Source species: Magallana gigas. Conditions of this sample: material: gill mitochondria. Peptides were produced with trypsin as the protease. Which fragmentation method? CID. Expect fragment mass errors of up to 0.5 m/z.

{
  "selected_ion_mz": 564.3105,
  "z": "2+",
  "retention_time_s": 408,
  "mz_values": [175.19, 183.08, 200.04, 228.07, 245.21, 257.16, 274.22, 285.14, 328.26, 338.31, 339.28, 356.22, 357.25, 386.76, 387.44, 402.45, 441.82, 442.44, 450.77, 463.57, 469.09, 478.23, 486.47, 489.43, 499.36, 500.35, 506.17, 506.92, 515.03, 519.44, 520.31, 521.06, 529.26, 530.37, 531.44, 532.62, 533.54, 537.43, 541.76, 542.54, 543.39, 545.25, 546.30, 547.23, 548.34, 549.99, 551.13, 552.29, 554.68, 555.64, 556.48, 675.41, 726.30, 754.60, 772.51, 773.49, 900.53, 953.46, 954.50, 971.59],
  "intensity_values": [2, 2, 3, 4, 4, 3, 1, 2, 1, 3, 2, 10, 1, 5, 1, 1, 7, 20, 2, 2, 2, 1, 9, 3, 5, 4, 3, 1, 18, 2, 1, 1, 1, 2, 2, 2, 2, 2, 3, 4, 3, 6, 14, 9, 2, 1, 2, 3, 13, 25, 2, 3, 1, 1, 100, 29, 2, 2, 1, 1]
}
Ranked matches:
1. VGAQPDASKVR (confident)
Formula: C47H82N16O16; Calculated monoisotopic mass: 1126.6095 Da; Mass error: -2.7 ppm; Matched intensity: 60%; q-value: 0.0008; Measured neutral mass: 1126.606 Da
Ions assigned: [(489.43, "y4"), (675.41, "y6"), (772.51, "y7"), (386.76, "y7++"), (450.77, "y8++"), (486.47, "y9++"), (515.03, "y10++"), (228.07, "b3"), (356.22, "b4"), (257.16, "y2-NH3"), (542.54, "y5-H2O"), (200.04, "a3"), (555.64, "prec-H2O++"), (357.25, "b4 isotope"), (773.49, "y7 isotope")]